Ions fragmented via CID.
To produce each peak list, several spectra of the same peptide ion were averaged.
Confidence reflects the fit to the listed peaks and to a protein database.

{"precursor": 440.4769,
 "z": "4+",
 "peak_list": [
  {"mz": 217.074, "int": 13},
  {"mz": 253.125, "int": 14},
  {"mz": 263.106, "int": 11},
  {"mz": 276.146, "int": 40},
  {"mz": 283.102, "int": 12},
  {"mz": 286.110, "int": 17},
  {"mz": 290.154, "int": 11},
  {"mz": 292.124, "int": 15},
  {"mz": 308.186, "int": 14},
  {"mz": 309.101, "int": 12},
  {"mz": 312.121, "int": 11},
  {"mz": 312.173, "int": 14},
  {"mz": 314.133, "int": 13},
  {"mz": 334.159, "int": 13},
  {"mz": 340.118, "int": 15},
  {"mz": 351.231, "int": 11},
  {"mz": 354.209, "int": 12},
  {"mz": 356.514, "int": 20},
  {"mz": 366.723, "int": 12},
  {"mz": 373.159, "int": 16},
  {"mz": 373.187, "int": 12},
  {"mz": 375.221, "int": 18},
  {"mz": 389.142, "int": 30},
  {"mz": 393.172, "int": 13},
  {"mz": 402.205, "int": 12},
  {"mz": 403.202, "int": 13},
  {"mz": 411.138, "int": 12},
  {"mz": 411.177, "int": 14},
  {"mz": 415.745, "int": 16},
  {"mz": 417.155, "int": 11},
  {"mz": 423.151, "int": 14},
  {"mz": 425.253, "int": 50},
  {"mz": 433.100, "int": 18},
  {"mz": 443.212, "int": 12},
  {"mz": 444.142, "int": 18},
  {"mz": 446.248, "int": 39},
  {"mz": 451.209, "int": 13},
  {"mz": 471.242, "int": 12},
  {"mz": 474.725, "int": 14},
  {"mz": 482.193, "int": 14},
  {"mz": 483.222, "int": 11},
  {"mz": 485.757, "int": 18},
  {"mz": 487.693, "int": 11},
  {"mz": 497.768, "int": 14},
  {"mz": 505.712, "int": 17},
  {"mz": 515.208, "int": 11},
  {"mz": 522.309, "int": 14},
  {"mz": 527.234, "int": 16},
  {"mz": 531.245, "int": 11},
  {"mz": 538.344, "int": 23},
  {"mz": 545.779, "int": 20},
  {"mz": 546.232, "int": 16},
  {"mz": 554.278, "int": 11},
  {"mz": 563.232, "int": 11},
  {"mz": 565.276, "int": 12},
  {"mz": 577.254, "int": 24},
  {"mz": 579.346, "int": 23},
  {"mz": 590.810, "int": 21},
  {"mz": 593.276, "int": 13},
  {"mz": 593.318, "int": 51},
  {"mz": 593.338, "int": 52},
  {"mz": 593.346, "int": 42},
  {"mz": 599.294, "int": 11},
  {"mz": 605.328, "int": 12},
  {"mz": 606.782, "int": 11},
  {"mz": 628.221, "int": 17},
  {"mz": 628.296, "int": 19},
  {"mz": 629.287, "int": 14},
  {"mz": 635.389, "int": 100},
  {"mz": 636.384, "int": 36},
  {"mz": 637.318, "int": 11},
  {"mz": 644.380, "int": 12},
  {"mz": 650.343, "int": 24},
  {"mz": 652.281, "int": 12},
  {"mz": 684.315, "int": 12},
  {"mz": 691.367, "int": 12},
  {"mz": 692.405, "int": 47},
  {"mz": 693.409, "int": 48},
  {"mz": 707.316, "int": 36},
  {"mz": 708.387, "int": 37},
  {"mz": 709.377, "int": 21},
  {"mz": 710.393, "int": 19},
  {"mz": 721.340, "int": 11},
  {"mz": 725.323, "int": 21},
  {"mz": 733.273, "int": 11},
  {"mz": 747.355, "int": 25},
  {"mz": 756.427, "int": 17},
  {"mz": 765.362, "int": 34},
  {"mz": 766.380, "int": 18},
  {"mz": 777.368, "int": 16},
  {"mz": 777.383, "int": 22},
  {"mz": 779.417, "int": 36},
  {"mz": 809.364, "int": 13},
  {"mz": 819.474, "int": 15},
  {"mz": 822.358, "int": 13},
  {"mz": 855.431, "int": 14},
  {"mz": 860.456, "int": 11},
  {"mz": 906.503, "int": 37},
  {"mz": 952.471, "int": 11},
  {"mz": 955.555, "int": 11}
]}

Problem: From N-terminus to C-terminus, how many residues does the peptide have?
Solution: It has 15 residues.

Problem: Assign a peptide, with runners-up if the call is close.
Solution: GMNYLHHSSPPIIHR
Confidence: 0.99
Competing matches: -

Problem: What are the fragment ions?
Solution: y2 (312.173), b8+++ (314.133), y6++ (366.723), y3 (425.253), b9-NH3++ (505.712), y4 (538.344), y10++ (590.810), y5 (635.389), y5 13C (636.384), y13-NH3++ (777.383), y7 (819.474), y8 (906.503)